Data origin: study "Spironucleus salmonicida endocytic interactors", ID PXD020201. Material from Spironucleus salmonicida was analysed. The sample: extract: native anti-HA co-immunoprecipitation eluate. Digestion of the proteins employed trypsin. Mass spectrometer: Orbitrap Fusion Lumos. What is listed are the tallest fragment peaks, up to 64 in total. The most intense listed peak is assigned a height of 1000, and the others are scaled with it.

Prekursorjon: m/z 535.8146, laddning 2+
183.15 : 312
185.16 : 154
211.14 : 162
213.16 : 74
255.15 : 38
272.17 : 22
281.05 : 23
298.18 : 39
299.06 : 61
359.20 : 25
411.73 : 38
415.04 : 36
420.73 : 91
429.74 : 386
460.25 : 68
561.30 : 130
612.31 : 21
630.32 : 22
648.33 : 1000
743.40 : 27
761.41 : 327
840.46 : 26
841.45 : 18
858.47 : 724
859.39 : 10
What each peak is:
272.17: y2 +PR
359.20: y3 +S
460.25: y4 +T
561.30: y5 +T
648.33: y6 +S
761.41: y7 +L
858.47: y8 +P
429.74: y8^2+
213.16: b2 +VL
255.15: y2-17
630.32: y6-18
743.40: y7-18
840.46: y8-18
841.45: y8-17
420.73: y8-18^2+
185.16: a2
183.15: internal-LP-28
211.14: internal-LP
298.18: internal-PLS
Interpretation: VLPLSTTSPR
Estimated confidence: 99%
PTMs: none; Chemical formula: C47H83N13O15; Calculated mass: 1069.6132 Da; Error: +1.4 ppm; Backbone bonds with an ion: 7 of 9; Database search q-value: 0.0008; Taxon: Spironucleus salmonicida